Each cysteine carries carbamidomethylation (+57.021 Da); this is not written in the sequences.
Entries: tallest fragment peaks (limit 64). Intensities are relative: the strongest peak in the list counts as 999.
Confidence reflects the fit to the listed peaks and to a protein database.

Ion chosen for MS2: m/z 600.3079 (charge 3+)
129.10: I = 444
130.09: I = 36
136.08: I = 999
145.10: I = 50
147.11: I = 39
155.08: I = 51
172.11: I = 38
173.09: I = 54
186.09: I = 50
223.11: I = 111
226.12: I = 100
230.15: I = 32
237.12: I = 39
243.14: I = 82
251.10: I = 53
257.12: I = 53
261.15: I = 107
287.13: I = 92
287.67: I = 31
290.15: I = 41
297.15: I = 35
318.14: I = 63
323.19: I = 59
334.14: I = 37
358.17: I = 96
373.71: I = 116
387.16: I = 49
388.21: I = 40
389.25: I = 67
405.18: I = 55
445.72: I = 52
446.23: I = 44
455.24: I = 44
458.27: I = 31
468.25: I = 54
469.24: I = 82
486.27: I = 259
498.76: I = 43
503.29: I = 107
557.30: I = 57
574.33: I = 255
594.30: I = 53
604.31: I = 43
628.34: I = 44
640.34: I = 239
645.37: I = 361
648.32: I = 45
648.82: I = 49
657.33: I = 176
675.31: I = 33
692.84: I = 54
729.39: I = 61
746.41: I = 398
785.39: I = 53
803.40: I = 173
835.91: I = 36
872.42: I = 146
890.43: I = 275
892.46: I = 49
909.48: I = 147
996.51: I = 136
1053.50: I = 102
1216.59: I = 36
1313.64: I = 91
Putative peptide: KTGQAPGYSYTAANKNK (99%)
Modified residues: none; Elemental formula: C78H123N23O26; Theoretical neutral mass: 1797.9010 Da; Precursor error: +0.5 ppm; Intensity explained: 95%; Bond coverage: 15 of 16; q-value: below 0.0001; Protein match: Cytochrome c (CYCS, P99999); Observed mass: 1797.902 Da
Fragment matches:
y1	147.11
y2	261.15
y3	389.25
y4	503.29
y5	574.33
y5^2+	287.67
y6	645.37
y6^2+	323.19
y7	746.41
y7^2+	373.71
y8	909.48
y8^2+	455.24
y9	996.51
y9^2+	498.76
y11	1216.59
y12	1313.64
y12^2+	657.33
y13^2+	692.84
y15^2+	785.39
y16^2+	835.91
b2	230.15
b5	486.27
b7	640.34
b8	803.40
b9	890.43
b9^2+	445.72
b10	1053.50
b13^2+	648.82
y1-H2O	129.10
y1-NH3	130.09
y2-H2O	243.14
y5-NH3	557.30
y6-NH3	628.34
y7-NH3	729.39
y8-NH3	892.46
y8-H2O^2+	446.23
y12-H2O^2+	648.32
b5-H2O	468.25
b5-NH3	469.24
b9-H2O	872.42
a5	458.27
precursor-H2O^3+	594.30
int(TA-CO)	145.10
int(PG)	155.08
int(TA)	173.09
int(GQ)	186.09
int(YS-CO)	223.11
int(APG)	226.12
int(YS)	251.10
int(GQA)	257.12
int(TGQ)	287.13
int(QAP)	297.15
int(PGY)	318.14
int(TGQA)	358.17
int(PGYS)	405.18
imm. Y	136.08

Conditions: Species in the dataset: Homo sapiens and Mus musculus. The digest was prepared with trypsin. The data come from Q Exactive.